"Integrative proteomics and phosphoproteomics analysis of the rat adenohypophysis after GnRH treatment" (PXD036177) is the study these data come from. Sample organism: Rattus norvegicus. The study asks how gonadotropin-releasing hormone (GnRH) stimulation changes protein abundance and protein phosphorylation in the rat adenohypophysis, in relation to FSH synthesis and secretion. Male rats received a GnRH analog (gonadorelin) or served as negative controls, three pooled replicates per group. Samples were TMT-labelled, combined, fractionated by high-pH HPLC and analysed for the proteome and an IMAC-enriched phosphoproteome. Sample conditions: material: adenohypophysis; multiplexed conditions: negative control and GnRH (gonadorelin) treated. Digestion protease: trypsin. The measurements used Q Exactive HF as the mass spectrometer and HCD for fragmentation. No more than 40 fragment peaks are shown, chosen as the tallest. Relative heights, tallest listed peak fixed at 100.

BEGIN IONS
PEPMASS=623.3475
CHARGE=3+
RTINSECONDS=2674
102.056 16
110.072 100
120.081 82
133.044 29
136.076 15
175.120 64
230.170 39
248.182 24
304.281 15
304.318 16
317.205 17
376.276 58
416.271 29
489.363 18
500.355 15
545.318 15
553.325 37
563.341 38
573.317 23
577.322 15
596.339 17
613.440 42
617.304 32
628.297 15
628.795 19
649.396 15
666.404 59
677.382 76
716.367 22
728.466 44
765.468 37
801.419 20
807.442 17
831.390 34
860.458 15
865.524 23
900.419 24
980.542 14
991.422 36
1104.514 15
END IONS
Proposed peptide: [TMT6plex]-SVFNPNDHDLVLIR (secure)
Mods: a TMT 6/10/11-plex tag on the N-terminus | Chemical formula: C81[13C]4H135N22[15N]O24 | Calculated mass: 1867.0155 Da | Backbone bonds with an ion: 10 of 13 | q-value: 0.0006 | Species: Rattus norvegicus | Observed mass: 1867.021 Da | Stretches of unproven order: P5-N6, V11-I13
Fragment matches: H immonium (110.072), F immonium (120.081), y1 (175.120), intact tag (230.170), b1 (317.205), b2 (416.271), y4 (500.355), b3 (563.341), y5 (613.440), b9(2+) (628.297), b9(2+)+i (628.795), b4 (677.382), y6 (728.466), y7 (865.524), y8 (980.542)